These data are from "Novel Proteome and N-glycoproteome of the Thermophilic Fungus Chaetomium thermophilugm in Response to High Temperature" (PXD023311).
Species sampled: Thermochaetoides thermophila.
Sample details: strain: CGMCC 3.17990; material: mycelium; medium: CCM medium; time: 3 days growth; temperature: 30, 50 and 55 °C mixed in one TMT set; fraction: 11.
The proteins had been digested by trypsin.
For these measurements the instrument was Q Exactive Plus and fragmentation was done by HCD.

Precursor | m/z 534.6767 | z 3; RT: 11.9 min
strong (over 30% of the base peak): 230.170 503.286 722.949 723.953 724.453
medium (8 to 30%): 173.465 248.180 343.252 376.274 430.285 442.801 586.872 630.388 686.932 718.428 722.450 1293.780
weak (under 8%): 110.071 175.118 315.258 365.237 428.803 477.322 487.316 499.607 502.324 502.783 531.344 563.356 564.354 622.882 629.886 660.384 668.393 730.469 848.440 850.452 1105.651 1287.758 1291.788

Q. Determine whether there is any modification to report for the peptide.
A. Yes. On the peptide: a TMT 6/10/11-plex tag on the N-terminus, a TMT 6/10/11-plex tag on K4 and a TMT 6/10/11-plex tag on K9.

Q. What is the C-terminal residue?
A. It is lysine (K).

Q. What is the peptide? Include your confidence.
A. (+229.16)-ISPK(+229.16)PGSTK(+229.16)
Posterior probability: 0.99

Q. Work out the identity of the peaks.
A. 230.17 intact tag, 315.26 a1, 343.25 b1, 376.27 y1, 430.29 b2, 442.80 b4^2, 477.32 y2, 563.36 b7^2, 564.35 y3, 586.87 y7^2, 630.39 y8^2, 718.43 y5

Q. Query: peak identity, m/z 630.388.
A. m/z 630.388: y8^2, the last 8 residues (SPKPGSTK), charge 2+.